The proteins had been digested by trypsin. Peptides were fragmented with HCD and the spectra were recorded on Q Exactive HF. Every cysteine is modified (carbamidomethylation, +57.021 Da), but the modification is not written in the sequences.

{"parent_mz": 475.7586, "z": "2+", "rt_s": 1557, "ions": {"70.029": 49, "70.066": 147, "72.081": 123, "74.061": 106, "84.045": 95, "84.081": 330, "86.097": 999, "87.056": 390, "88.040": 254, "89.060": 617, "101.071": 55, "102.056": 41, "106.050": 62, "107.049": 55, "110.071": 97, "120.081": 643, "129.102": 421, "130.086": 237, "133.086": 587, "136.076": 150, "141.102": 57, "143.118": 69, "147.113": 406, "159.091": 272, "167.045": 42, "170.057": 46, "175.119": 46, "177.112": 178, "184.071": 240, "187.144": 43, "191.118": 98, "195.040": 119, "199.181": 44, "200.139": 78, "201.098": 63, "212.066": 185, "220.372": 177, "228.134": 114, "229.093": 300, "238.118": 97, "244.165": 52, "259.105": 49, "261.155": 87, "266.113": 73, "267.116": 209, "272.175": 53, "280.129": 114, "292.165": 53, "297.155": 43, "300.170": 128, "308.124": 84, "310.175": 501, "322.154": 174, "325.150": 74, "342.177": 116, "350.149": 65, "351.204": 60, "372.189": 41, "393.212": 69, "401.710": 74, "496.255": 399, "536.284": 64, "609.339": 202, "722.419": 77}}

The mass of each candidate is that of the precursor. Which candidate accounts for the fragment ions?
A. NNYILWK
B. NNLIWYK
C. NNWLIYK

Answer: B
Tally of matched b and y ions: 3 for A, 7 for B and 4 for C.

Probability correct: 99%
Peak annotations:
86.10,immonium L/I
310.18,y2
129.10,y1-H2O
147.11,y1
496.26,y3
87.06,a1
84.08,immonium K-NH3
229.09,b2
159.09,immonium W
130.09,y1-NH3
609.34,y4
212.07,b2-NH3
136.08,immonium Y
342.18,b3
722.42,y5
325.15,b3-NH3
201.10,a2
292.17,y2-H2O